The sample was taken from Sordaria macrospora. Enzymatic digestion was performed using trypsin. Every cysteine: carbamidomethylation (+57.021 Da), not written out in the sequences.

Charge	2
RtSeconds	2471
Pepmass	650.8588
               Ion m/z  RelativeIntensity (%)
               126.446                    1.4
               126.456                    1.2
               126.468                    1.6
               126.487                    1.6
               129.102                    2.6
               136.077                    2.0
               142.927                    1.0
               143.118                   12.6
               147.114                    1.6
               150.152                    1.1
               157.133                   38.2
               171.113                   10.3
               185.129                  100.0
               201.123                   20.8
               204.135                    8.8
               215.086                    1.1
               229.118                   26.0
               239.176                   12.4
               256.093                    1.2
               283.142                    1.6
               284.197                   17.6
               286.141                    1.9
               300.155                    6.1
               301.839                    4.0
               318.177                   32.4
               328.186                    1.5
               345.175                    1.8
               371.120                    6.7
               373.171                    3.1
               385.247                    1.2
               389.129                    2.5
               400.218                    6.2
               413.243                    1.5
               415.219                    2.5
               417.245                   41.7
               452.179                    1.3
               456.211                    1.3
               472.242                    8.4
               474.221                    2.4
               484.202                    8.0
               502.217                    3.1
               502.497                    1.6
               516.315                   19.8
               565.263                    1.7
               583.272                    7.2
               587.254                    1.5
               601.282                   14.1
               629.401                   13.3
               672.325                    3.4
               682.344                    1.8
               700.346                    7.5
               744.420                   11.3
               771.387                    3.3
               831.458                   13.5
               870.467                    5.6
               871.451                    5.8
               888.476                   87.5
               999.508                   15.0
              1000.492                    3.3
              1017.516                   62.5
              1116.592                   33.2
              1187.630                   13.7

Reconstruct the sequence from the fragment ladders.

A precursor at m/z 650.8588 with charge 2+ means a neutral mass of 1299.703 Da.

Reading from the C-terminal end, the y series starts at water plus a proton (19.018):
y1 147.114: +128.096 = K
y2 204.135: +57.021 = G
y3 318.177: +114.042 = N
y4 417.245: +99.068 = V
y5 516.315: +99.070 = V
y6 629.401: +113.086 = L/I
y7 744.420: +115.019 = D
y8 831.458: +87.038 = S
y9 888.476: +57.018 = G
y10 1017.516: +129.040 = E
y11 1116.592: +99.076 = V
y12 1187.630: +71.038 = A
End of the y ladder to MH+: 113.08 = L/I

b ions, from the N-terminus, starting at a proton (1.007):
b2 185.129: +184.122 = perhaps A + L/I (order unknown)
b3 284.197: +99.068 = V
b4 413.243: +129.046 = E
b? 672.325: +259.082 = perhaps C(+57.02) + V, or M + Q (order unknown)

We match the spectrum to IAVEGSDLVVNGK, calculated mass 1299.703 Da. Caveat: nothing in these steps tells L from I.

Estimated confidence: 99%
Fragment annotation:
- y1, 147.114
- y2, 204.135
- y3, 318.177
- y4, 417.245
- y5, 516.315
- y6, 629.401
- y7, 744.420
- y8, 831.458
- y9, 888.476
- y10, 1017.516
- y11, 1116.592
- y12, 1187.630
- b2, 185.129
- b3, 284.197
- b4, 413.243
- b7, 672.325
- y1-H2O, 129.102
- y4-NH3, 400.218
- y9-H2O, 870.467
- y9-NH3, 871.451
- y10-H2O, 999.508
- y10-NH3, 1000.492
- a2, 157.133
- a4, 385.247
- internal-AV-CO, 143.118
- internal-AV, 171.113
- internal-VE-CO, 201.123
- internal-VE, 229.118
- internal-VEG, 286.141
- internal-AVE, 300.155
- internal-DLV, 328.186
- internal-VEGS, 373.171
- internal-EGSD, 389.129
- internal-SDLV, 415.219